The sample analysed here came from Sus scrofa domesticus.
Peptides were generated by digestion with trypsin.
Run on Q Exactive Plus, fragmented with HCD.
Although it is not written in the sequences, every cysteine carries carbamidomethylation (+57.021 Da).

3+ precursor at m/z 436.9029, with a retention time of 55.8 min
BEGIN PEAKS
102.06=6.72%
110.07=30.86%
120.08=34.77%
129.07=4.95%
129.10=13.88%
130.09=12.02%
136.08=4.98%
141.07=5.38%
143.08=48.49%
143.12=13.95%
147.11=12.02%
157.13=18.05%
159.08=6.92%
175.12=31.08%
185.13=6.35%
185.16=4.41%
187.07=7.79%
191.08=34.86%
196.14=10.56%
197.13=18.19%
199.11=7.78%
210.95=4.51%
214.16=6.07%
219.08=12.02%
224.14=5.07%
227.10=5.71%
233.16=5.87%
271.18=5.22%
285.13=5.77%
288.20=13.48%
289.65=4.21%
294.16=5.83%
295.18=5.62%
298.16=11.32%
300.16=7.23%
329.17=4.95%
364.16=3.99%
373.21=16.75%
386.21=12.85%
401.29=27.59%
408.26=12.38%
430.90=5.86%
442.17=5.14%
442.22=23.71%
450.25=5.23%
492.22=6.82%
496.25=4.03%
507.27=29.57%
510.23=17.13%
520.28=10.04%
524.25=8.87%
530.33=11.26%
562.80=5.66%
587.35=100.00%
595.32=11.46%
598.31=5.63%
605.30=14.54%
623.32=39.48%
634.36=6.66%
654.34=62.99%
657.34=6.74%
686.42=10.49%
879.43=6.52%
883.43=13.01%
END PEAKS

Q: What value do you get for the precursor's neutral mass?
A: With 1.00728 as the proton mass, (m/z − 1.00728) × 3 = 1307.687 Da.

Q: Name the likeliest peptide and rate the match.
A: {"QLALPEHFPEK": "99%"}

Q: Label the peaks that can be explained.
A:
102.06 imm(E)
110.07 imm(H)
120.08 imm(F)
129.10 y1-H2O
130.09 y1-NH3
147.11 y1
214.16 a2
224.14 b2-H2O
295.18 b3-H2O
329.17 y5++
364.16 PEH internal
373.21 y3
386.21 b7-H2O++
408.26 b4-H2O
430.90 p-H2O+++
442.22 y7++
520.28 y4
634.36 b6-H2O
657.34 y5
883.43 y7

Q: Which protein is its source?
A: BTB domain-containing protein (A0A8D0U821), residues 117 to 127 (other genes whose proteins hold it: 5).